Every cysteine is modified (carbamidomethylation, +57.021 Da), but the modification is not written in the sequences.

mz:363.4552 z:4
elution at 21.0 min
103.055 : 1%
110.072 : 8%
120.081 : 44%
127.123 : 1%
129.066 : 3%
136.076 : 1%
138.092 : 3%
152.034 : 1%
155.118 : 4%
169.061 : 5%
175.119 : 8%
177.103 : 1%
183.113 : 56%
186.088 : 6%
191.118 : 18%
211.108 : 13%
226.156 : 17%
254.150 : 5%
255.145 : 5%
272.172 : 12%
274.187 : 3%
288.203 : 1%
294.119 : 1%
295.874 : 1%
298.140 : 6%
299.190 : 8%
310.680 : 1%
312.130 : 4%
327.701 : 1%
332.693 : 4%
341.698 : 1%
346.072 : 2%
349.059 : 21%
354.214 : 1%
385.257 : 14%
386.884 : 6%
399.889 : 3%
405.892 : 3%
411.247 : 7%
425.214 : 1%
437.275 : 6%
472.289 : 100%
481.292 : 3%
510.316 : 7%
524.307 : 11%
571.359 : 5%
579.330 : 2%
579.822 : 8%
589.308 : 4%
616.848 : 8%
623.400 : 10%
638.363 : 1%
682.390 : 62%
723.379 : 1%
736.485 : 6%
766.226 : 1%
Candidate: AFGQSSHLIVHVR
Certainty: firm, 99%
Chemical formula: C65H103N21O17; Calculated monoisotopic mass: 1449.7841 Da; Error: +5.2 ppm; Organism: Homo sapiens; Order not fixed by the main ion series: A1-F2, G3-Q4
Peak labels: 175.119: y1; 274.187: y2; 411.247: y3; 510.316: y4; 623.400: y5; 736.485: y6; 437.275: y7(2+); 524.307: y9(2+); 616.848: y11(2+); 589.308: b11(2+); 579.330: y10-H2O(2+); 579.822: y10-NH3(2+); 191.118: a2; 294.119: internal SSH-H2O; 312.130: internal SSH; 425.214: internal SSHL; 110.072: imm. H; 120.081: imm. F

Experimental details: organism=Homo sapiens. Experimental condition: strain: U2OS; material: cells; method: Q Exactive HF; fraction: F6. Digestion enzyme: trypsin. Ion dissociation was performed by HCD.